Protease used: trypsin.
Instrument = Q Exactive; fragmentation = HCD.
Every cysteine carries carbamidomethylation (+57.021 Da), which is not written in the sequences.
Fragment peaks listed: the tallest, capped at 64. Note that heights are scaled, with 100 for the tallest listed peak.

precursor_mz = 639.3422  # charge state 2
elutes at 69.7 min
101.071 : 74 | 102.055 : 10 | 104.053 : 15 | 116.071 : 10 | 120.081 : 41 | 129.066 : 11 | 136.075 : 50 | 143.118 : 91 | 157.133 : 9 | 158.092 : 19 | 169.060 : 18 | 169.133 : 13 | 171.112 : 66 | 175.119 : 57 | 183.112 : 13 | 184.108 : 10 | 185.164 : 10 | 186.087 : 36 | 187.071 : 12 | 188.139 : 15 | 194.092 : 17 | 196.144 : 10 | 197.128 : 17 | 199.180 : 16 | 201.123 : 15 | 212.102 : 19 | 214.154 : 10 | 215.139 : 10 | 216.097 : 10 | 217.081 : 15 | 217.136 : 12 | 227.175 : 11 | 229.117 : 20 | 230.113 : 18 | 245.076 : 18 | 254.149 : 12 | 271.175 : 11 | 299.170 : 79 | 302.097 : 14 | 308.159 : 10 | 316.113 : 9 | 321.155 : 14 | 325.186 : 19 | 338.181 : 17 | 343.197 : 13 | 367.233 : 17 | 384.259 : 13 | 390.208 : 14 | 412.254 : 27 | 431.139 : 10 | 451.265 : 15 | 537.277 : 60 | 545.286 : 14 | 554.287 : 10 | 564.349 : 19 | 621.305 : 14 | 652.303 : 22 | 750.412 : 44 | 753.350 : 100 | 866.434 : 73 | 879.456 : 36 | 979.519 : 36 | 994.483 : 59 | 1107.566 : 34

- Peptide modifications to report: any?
  No, there is none to report.

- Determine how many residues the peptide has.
  Residue count: 11.

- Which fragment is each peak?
  101.071 immonium Q, 120.081 immonium F, 143.118 a2, 158.092 y1-NH3, 171.112 b2, 175.119 y1, 186.087 int(GQ), 197.128 int(IT-H2O), 199.180 int(LI-CO), 215.139 int(IT), 216.097 int(SQ), 217.081 int(TD), 227.175 int(LI), 271.175 a3, 299.170 b3, 384.259 a4, 390.208 y3, 412.254 b4, 537.277 y4, 545.286 y9-H2O++, 554.287 y9++, 652.303 y5, 753.350 y6, 866.434 y7, 979.519 y8, 1107.566 y9

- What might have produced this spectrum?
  {"LGQLITDFSQR": "fairly high, 90%"}

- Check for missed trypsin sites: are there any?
  Missed cleavages: none.

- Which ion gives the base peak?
  The signal at m/z 753.350 is annotated y6: the last 6 residues (TDFSQR), charge 1+.

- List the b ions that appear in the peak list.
  b2, b3 and b4.